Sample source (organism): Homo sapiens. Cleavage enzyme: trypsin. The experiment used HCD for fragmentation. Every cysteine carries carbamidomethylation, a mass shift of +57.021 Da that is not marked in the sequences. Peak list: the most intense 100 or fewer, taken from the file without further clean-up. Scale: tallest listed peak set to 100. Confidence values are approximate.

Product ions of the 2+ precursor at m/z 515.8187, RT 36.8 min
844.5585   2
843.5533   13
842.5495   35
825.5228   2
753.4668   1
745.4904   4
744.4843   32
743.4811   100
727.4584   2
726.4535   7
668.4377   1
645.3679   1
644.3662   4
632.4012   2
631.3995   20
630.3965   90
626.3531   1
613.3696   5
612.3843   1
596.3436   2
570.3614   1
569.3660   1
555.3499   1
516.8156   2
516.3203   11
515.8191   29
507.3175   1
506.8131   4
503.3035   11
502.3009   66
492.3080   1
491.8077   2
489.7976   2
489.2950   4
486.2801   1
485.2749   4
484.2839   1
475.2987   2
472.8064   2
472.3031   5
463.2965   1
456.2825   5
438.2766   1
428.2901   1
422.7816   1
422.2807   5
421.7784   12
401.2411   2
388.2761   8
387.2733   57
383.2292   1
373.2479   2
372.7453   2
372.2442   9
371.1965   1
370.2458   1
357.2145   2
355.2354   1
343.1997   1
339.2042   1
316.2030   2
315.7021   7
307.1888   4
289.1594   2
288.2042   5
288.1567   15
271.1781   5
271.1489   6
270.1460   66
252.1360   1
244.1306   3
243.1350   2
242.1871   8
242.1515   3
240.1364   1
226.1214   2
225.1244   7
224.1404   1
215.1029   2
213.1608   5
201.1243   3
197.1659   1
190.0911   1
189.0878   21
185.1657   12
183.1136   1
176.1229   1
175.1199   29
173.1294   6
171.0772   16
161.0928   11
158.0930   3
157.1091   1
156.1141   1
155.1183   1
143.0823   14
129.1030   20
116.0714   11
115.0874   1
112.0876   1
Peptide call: STVLKDVLR
ID confidence: high
Other possibilities: none in contention
Matched intensity: 90%
Backbone bonds with an ion: 8 of 8
Taxon: Homo sapiens
Measured neutral mass: 1029.623 Da
Stretches of unproven order: none
Fragment matches:
imm. R-NH3 112.0876
y1-H2O+ 157.1091
y1-NH3+ 158.0930
a2+ 161.0928
b2-H2O+ 171.0772
int(TV-CO) 173.1294
y1+ 175.1199
y1+ 13C 176.1229
int(TV-H2O) 183.1136
int(VL-CO) 185.1657
b2+ 189.0878
b2+ 13C 190.0911
int(TV) 201.1243
int(VL) 213.1608
int(DV) 215.1029
int(LK) 242.1871
int(KD) 244.1306
b3-H2O+ 270.1460
b3-H2O+ 13C 271.1489
y2-NH3+ 271.1781
b3+ 288.1567
y2+ 288.2042
b3+ 13C 289.1594
y5-NH3++ 307.1888
y5++ 315.7021
y5++ 13C 316.2030
int(KDV) 343.1997
int(LKD) 357.2145
y3-NH3+ 370.2458
y6++ 372.2442
y6++ 13C 372.7453
a4+ 373.2479
b4-H2O+ 383.2292
y3+ 387.2733
y3+ 13C 388.2761
b4+ 401.2411
y7++ 421.7784
y7++ 13C 422.2807
y7++ 13C2 422.7816
int(VLKD) 456.2825
y8-H2O++ 463.2965
y8++ 472.3031
y8++ 13C 472.8064
y4-NH3+ 485.2749
y4-NH3+ 13C 486.2801
y4+ 502.3009
y4+ 13C 503.3035
p-H2O++ 506.8131
p-H2O++ 13C 507.3175
p++ 515.8191
p++ 13C 516.3203
y5-H2O+ 612.3843
y5-NH3+ 613.3696
b6-H2O+ 626.3531
y5+ 630.3965
y5+ 13C 631.3995
y5+ 13C2 632.4012
b6+ 644.3662
b6+ 13C 645.3679
y6-NH3+ 726.4535
y6-NH3+ 13C 727.4584
y6+ 743.4811
y6+ 13C 744.4843
y6+ 13C2 745.4904
y7-NH3+ 825.5228
y7+ 842.5495
y7+ 13C 843.5533
y7+ 13C2 844.5585